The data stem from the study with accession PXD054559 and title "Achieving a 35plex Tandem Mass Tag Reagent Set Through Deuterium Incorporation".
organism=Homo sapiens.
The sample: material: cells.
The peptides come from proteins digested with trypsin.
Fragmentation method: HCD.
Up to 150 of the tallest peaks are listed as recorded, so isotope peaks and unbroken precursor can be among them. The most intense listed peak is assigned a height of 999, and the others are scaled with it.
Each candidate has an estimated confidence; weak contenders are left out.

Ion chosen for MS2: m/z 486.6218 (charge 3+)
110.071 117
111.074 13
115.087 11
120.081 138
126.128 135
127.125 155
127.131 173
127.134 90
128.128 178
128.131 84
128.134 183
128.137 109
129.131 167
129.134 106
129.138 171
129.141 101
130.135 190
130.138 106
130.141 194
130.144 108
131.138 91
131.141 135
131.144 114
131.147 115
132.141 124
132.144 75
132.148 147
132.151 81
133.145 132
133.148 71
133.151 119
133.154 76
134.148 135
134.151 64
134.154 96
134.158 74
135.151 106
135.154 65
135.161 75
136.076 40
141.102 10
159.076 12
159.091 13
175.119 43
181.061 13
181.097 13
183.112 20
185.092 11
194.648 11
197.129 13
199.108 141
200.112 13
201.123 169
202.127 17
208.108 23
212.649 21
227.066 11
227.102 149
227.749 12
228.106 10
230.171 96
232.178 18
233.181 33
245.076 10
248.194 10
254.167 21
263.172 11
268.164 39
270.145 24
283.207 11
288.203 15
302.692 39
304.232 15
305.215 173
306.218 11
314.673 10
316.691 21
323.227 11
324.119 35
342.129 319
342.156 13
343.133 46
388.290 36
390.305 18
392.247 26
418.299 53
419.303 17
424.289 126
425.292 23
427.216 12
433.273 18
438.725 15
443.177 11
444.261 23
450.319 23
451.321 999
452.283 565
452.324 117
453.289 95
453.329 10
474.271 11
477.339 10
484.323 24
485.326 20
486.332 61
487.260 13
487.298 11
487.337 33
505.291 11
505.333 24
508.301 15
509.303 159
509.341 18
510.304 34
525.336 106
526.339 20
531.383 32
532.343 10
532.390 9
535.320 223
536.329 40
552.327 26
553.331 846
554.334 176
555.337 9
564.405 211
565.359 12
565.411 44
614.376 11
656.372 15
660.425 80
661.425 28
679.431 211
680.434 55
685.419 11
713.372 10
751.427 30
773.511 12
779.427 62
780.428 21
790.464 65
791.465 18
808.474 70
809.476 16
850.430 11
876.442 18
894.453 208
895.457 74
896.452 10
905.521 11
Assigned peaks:
  120.081 imm(F)
  126.128 reporter ion
  127.125 reporter ion
  127.131 reporter ion
  127.134 reporter ion
  128.128 reporter ion
  128.131 reporter ion
  128.134 reporter ion
  128.137 reporter ion
  129.131 reporter ion
  129.134 reporter ion
  129.138 reporter ion
  129.141 reporter ion
  130.135 reporter ion
  130.138 reporter ion
  130.141 reporter ion
  130.144 reporter ion
  131.138 reporter ion
  131.141 reporter ion
  131.144 reporter ion
  131.147 reporter ion
  132.141 reporter ion
  132.144 reporter ion
  132.148 reporter ion
  132.151 reporter ion
  133.145 reporter ion
  133.148 reporter ion
  133.151 reporter ion
  133.154 reporter ion
  134.148 reporter ion
  134.151 reporter ion
  134.154 reporter ion
  134.158 reporter ion
  135.151 reporter ion
  135.154 reporter ion
  135.161 reporter ion
  181.097 int(TP-H2O)
  199.108 int(TP)
  200.112 int(TP) isotope
  227.066 int(ED-H2O)
  227.102 int(PE)
  228.106 int(PE) isotope
  245.076 int(ED)
  305.215 intact tag
  306.218 intact tag isotope
  324.119 int(PED-H2O)
  342.129 int(PED)
  343.133 int(PED) isotope
  424.289 a1
  425.292 a1 isotope
  443.177 int(TPED)
  444.261 y5-H2O++
  451.321 y1
  452.283 b1
  452.324 y1 isotope
  453.289 b1 isotope
  453.329 y1 2nd isotope
  525.336 a2
  526.339 a2 isotope
  535.320 b2-H2O
  536.329 b2-H2O isotope
  553.331 b2
  554.334 b2 isotope
  555.337 b2 2nd isotope
  564.405 y2
  565.411 y2 isotope
  661.425 y3-H2O
  679.431 y3
  680.434 y3 isotope
  751.427 a4
  779.427 b4
  780.428 b4 isotope
  790.464 y4-H2O
  791.465 y4-H2O isotope
  808.474 y4
  809.476 y4 isotope
  876.442 b5-H2O
  894.453 b5
  895.457 b5 isotope
  896.452 b5 2nd isotope
  905.521 y5
Suggested sequence: [TMTpro]-FTPEDLK[TMTpro] [high]
Mods: a TMTpro tag on the N-terminus and a TMTpro tag on K7; Elemental formula: C55[13C]14H110N10[15N]4O19; Precursor mass error: +0.9 ppm; Matched intensity: 84%; Bond coverage: 6 of 6; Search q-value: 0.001; Precursor neutral mass: 1456.844 Da; Residues the ladder does not order: none